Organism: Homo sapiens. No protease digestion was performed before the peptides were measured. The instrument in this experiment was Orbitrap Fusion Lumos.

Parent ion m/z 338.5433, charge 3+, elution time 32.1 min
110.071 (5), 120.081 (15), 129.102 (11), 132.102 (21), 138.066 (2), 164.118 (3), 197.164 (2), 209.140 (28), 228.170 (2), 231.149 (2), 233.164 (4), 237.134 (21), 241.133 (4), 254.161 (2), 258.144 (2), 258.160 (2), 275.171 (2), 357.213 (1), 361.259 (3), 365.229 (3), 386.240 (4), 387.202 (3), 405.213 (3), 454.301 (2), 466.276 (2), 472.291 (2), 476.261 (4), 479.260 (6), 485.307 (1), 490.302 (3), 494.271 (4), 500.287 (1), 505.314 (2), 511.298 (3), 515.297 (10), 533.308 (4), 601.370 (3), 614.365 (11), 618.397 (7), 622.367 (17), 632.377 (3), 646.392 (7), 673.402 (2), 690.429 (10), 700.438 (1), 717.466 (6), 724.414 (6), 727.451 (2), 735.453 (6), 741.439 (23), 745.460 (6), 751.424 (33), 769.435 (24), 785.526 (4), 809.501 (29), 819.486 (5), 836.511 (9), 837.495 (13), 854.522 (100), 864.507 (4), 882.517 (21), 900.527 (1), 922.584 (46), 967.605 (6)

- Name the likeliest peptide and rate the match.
  1. HVKEKFLL | 0.99

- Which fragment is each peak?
  110.071 = immonium H; 120.081 = immonium F; 132.102 = y1; 209.140 = a2; 237.134 = b2; 357.213 = internal-VKE; 365.229 = b3; 386.240 = internal-KEK; 387.202 = internal-EKF-H2O; 405.213 = internal-EKF; 466.276 = a4; 476.261 = b4-H2O; 485.307 = internal-VKEK; 494.271 = b4; 533.308 = internal-KEKF; 622.367 = b5; 741.439 = a6; 751.424 = b6-H2O; 769.435 = b6; 854.522 = a7; 864.507 = b7-H2O; 882.517 = b7

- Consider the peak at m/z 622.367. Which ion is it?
  The peak at m/z 622.367 is b5: the first 5 residues (HVKEK), charge 1+.

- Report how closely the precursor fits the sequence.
  Calculation gives m/z 338.5429, hence an error of +1.1 ppm.